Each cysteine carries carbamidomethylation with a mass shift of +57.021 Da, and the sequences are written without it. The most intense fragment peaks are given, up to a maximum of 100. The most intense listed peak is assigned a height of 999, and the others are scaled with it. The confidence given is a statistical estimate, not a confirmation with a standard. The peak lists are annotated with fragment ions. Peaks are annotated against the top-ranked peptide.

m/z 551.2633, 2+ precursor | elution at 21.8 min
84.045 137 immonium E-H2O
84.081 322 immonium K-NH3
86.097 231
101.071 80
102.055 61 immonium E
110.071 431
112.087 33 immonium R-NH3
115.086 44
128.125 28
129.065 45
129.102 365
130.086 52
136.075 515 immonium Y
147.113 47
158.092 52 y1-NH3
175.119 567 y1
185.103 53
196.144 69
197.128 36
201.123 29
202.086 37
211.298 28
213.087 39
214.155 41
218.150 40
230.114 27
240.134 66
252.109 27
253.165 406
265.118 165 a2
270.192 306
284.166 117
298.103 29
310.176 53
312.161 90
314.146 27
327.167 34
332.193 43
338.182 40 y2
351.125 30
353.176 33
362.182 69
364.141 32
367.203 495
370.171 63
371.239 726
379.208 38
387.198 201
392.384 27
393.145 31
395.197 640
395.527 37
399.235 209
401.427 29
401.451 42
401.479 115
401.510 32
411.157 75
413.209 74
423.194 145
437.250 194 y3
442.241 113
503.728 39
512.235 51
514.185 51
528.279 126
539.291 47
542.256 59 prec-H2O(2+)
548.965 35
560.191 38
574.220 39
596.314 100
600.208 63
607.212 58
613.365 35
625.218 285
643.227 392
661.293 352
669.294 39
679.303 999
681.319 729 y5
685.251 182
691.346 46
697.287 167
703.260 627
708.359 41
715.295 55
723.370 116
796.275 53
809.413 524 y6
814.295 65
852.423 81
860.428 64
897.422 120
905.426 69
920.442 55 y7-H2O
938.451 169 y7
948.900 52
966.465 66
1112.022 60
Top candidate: YEKEDVYR [0.99]
PTMs: none
Elemental formula: C49H72N12O17
Theoretical neutral mass: 1100.5138 Da
Matched intensity: 25%
Residues whose order the peaks leave open: E4-D5

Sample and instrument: Sample: Schistosoma mansoni. The sample: material: esophageal fragment of adult worm; time: adult, 45 days after mouse infection. Enzymatic digestion was performed using trypsin. Source instrument: Q Exactive HF.